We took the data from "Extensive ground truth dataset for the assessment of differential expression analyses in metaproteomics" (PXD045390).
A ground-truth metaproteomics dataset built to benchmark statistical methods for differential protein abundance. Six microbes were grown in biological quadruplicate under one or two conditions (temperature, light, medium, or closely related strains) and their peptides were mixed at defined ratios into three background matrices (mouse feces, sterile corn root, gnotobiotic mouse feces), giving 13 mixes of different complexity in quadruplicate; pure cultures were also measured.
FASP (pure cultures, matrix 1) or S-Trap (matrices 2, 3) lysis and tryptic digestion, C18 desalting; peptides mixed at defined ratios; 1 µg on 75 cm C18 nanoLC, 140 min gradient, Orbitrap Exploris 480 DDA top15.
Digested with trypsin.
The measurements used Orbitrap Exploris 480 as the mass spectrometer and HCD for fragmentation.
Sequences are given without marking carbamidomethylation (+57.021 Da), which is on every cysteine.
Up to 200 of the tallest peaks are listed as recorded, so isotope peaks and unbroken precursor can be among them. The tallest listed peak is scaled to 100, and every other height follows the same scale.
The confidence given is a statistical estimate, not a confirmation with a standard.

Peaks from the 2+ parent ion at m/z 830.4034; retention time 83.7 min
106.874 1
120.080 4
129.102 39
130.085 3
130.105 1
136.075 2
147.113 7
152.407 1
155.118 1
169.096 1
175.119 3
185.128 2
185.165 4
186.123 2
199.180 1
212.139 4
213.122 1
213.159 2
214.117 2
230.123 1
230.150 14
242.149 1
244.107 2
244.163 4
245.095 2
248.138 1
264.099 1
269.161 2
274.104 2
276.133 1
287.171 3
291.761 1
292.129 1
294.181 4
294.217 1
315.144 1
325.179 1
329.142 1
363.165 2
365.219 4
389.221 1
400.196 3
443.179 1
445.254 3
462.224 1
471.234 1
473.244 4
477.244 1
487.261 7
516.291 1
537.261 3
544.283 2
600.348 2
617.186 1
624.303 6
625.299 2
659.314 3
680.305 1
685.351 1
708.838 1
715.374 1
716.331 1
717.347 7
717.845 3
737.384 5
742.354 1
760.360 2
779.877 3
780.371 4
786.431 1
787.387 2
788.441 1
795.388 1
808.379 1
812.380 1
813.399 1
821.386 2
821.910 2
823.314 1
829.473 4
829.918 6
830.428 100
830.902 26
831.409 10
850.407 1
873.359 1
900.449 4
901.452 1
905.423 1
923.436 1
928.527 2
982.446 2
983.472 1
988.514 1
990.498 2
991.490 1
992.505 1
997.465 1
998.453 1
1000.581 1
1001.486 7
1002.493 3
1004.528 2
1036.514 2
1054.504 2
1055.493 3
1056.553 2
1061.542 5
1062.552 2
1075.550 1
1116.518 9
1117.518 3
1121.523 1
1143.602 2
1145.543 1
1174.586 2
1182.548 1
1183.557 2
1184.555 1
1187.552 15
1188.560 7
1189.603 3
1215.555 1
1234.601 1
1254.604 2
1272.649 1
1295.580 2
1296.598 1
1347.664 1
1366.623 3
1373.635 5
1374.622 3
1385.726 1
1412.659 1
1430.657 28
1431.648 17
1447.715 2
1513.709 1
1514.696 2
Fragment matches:
ion	m/z
y1	147.113
y2	294.181
y3	365.219
y5	537.261
y6	624.303
y7	737.384
y8	900.449
y9	1001.486
y10	1116.518
y11	1187.552
y12	1373.635
y13	1430.657
y14 2+	779.877
b2	230.150
b3	287.171
b4	473.244
b5	544.283
b6	659.314
b7	760.360
b8	923.436
b8 2+	462.224
b9	1036.514
b12	1295.580
b13	1366.623
b14	1513.709
y1-H2O	129.102
y1-NH3	130.085
y9-H2O	983.472
y13-H2O	1412.659
b2-H2O	212.139
b2-NH3	213.122
b3-H2O	269.161
b7-H2O	742.354
b8-H2O	905.423
a4	445.254
a5	516.291
prec-H2O 2+	821.386
internal-KG	186.123
internal-GW	244.107
internal-GWA	315.144
F immonium	120.080
Y immonium	136.075
y1-H2O iso1	130.105
y8 iso1	901.452
y9 iso1	1002.493
y10 iso1	1117.518
y11 iso1	1188.560
y13 iso1	1431.648
Putative peptide: TKGWADTYLSGDAFK
Confidence: secure
Modifications: none
Formula: C76H110N18O24
Matched intensity: 45%
Residues whose order the peaks leave open: G11-D12
Further peaks fit a co-eluting peptide: QFLESQGSAIIPQSR (2+, m/z 830.94): y1 175.119, b2 276.133, b3 389.221, y4 487.261, y5 600.348, y12 1272.649